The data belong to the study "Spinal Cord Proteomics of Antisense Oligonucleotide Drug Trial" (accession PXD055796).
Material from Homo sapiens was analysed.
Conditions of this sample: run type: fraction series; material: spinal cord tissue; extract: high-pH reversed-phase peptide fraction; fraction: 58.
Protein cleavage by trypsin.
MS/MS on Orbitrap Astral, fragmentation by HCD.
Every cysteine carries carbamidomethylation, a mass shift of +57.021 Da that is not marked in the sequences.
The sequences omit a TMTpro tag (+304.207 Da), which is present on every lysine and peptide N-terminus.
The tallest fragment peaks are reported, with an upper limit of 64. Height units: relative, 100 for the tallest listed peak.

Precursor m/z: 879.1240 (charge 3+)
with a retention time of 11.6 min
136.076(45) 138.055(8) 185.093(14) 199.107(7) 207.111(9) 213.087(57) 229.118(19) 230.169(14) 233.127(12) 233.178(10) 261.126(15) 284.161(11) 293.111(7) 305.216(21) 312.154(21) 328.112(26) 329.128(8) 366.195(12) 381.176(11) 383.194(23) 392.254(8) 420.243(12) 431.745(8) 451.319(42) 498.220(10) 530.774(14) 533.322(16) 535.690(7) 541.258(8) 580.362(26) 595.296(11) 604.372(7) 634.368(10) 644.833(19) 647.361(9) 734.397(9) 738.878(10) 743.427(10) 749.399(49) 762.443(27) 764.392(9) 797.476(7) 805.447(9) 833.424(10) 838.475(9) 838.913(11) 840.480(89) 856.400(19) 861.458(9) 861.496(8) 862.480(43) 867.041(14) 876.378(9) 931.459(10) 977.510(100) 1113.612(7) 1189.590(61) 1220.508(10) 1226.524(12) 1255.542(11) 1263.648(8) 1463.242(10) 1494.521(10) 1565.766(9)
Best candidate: DLTDIDPDVAYSSVPYEK (secure, 99%)
Intensity explained: 64%
Protein's organism: Homo sapiens
Termini: one end was not made by the enzyme
Order taken from the database: P7-D8, V9-Y11, S12-V14
Annotated peaks:
- 451.319: y(1)
- 580.362: y(2)
- 743.427: y(3)
- 840.480: y(4)
- 1113.612: y(7)
- 420.243: b(1)
- 533.322: b(2)
- 634.368: b(3)
- 749.399: b(4)
- 862.480: b(5)
- 977.510: b(6)
- 1189.590: b(8)
- 185.093: DP-28 internal
- 213.087: DP internal
- 229.118: DI internal
- 233.127: PY-28 internal
- 261.126: PY internal
- 284.161: SVP internal
- 293.111: YE internal
- 312.154: PDV internal
- 328.112: DPD internal
- 383.194: PDVA internal
- 136.076: immonium Y
- 305.216: whole tag